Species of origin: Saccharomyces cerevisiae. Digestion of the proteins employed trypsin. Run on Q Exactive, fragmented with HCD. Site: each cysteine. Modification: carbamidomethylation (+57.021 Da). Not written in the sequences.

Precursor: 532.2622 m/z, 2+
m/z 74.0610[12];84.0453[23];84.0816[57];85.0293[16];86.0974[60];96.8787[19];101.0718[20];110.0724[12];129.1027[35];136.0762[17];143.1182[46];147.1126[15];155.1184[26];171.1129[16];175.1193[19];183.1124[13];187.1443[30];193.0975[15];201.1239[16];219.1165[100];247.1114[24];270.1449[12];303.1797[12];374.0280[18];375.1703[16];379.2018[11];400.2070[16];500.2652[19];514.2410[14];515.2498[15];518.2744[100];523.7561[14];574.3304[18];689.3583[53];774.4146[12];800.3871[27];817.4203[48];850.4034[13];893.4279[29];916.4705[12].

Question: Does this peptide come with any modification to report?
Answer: Yes, it bears oxidation on M1 and deamidation on N4.

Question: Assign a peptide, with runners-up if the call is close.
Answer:
- M[+15.9949]VQN[+0.9840]GTIAGR: very high, 99%

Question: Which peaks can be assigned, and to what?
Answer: 219.12 a2, 86.10 Imm-L/I, 689.36 y7, 817.42 y8, 800.39 y8-NH3, 247.11 b2, 84.05 Imm-Q-NH3, 101.07 Imm-Q, 500.27 prec-CH4SO 2+, 175.12 y1, 574.33 y6, 375.17 b3, 400.21 y8-H2O 2+, 523.76 prec-NH3 2+, 183.11 b2-CH4SO, 74.06 Imm-T, 303.18 y3